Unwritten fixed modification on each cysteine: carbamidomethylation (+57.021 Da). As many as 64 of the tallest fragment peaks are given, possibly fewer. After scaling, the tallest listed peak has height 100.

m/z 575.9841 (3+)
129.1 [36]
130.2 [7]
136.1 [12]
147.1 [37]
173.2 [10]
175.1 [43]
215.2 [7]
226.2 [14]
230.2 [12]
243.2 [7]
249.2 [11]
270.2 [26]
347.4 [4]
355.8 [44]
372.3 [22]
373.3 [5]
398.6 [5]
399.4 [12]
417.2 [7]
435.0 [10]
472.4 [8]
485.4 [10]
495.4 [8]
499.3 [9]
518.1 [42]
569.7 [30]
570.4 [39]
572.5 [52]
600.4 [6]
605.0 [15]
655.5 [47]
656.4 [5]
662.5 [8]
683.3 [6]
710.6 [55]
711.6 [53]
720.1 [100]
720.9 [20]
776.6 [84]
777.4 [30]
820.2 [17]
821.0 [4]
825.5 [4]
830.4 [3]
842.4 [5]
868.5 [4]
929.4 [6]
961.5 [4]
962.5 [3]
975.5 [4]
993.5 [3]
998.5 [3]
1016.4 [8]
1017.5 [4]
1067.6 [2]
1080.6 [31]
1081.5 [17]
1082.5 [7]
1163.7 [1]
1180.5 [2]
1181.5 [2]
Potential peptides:
  SSIETKPDASPQLPKK 99%
Share of listed intensity explained: 63%; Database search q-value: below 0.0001; Source protein: Protein Aster-B (Gramd1b, Q80TI0); Protein positions: 265-280; Species: Mus musculus; Observed mass: 1724.930 Da; Order not shown by the fragments: P7-D8, P11-Q12, L13-K15
Annotated peaks: y13++ = 720.1; y14++ = 776.6; y6 = 710.6; y12++ = 655.5; y6++ = 355.8; b2 = 175.1; y14+++ or b5 = 518.1; y1 = 147.1; y1-H2O = 129.1; y10 = 1080.6; b3-H2O = 270.2; y3 or b7++ = 372.3; y10 isotope = 1081.5; y15++ = 820.2; y11++ = 605.0; y7++ = 399.4; y4 = 485.4; y8++ = 435.0; b10 = 1016.4; b4 = 417.2; y4++ = 243.2; b9 = 929.4; y8 = 868.5; b10 isotope = 1017.5; b10-H2O = 998.5

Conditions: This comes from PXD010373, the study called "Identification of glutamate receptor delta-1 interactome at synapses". Sample source (organism): Mus musculus. Experimental condition: strain: Swiss; material: brain synaptic membrane fraction; time: postnatal day 15; extract: immunoprecipitation, on-bead tryptic digest. The digest was prepared with trypsin. Spectra from Orbitrap Fusion Lumos, fragmentation method HCD. Fragment masses are of low resolution, good to about 0.5 m/z.